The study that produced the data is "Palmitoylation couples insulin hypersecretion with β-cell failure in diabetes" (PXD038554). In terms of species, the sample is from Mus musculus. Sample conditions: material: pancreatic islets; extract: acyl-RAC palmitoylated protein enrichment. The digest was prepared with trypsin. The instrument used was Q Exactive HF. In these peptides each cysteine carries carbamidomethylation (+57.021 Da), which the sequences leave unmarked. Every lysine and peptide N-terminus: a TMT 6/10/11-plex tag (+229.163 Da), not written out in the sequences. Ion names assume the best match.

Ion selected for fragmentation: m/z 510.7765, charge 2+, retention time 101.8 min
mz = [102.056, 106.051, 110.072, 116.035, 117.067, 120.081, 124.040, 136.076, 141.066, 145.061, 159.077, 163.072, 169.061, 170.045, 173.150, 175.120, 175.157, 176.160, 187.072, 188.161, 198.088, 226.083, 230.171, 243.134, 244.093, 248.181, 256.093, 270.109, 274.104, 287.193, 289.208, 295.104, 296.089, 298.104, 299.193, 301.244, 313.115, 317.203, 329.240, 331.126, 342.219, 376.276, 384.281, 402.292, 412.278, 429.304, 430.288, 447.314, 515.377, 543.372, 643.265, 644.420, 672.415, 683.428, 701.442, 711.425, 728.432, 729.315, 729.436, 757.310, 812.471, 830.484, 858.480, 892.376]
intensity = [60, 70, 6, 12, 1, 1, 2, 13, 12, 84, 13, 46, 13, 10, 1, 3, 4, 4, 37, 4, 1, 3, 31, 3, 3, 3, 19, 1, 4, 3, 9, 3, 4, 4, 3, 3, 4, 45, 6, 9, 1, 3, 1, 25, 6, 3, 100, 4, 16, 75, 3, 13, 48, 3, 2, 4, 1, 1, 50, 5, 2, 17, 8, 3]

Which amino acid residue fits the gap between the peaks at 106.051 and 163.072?
The interval measures 57.021 and matches glycine (G), residue mass 57.021.

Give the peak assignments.
  106.051 y1 +S
  163.072 y2 +G
  317.203 b1 +S
  430.288 b2 +L
  543.372 b3 +L
  672.415 b4 +E
  729.436 b5 +G
  858.480 b6 +E
  145.061 y2-H2O
  274.104 y3-H2O
  331.126 y4-H2O
  412.278 b2-H2O
  711.425 b5-H2O
  289.208 a1
  402.292 a2
  515.377 a3
  644.420 a4
  701.442 a5
  830.484 a6
  159.077 internal EG-CO
  169.061 internal EG-H2O
  187.072 internal EG
  226.083 internal GEG-H2O
  243.134 internal LE
  244.093 internal GEG
  102.056 imm E
  230.171 tag ion

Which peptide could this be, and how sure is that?
SLLEGEGS - 99%

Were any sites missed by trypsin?
Missed sites: 0.